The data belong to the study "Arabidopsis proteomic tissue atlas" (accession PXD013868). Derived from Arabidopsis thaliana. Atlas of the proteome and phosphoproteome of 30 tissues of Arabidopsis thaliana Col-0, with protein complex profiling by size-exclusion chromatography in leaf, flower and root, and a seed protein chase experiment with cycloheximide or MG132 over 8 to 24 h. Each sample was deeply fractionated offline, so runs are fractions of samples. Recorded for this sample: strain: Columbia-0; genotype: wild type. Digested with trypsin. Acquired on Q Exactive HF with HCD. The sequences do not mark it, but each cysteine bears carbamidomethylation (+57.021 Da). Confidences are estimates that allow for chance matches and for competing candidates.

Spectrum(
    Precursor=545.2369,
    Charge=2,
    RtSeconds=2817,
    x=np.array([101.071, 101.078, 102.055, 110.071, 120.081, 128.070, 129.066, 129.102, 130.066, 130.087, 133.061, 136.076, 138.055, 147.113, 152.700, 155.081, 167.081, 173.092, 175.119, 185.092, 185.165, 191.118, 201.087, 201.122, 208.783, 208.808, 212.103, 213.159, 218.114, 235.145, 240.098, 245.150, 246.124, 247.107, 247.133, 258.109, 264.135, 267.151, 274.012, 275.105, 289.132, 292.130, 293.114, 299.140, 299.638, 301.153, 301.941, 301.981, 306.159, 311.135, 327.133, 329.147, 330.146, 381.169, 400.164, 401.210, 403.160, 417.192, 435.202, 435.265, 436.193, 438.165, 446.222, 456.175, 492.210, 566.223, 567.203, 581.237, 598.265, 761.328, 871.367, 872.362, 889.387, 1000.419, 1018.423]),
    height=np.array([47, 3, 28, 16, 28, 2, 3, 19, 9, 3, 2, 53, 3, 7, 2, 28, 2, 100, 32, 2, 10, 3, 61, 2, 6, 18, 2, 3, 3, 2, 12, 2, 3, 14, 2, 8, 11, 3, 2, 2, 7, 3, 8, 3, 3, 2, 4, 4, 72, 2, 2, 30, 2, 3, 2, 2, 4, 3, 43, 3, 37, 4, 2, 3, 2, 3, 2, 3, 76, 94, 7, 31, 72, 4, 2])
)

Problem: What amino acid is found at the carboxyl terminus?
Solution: That is arginine (R).

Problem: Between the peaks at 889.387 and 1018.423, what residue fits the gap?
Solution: The residue matching the gap of 129.036 is glutamate (E), residue mass 129.043.

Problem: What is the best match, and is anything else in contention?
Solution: AEQYYEMR
Estimated confidence: high

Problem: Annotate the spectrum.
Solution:
m/z 101.071: immonium Q
m/z 102.055: immonium E
m/z 136.076: immonium Y
m/z 173.092: a2
m/z 175.119: y1
m/z 201.087: b2
m/z 240.098: int. EQ-H2O
m/z 258.109: int. EQ
m/z 264.135: int. QY-CO
m/z 289.132: y2-NH3
m/z 292.130: int. QY
m/z 293.114: int. YE
m/z 299.140: int. YY-CO
m/z 299.638: y4²⁺
m/z 301.153: a3
m/z 306.159: y2
m/z 311.135: b3-H2O
m/z 327.133: int. YY
m/z 329.147: b3
m/z 381.169: y5²⁺
m/z 417.192: y3-H2O
m/z 435.202: y3
m/z 436.193: y6-H2O²⁺
m/z 438.165: int. YYE-H2O
m/z 456.175: int. YYE
m/z 492.210: b4
m/z 581.237: y4-NH3
m/z 598.265: y4
m/z 761.328: y5
m/z 872.362: y6-NH3
m/z 889.387: y6
m/z 1000.419: y7-H2O
m/z 1018.423: y7

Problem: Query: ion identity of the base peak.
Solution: That peak, m/z 173.092, is a2: the first 2 residues (AE), charge 1+, minus CO.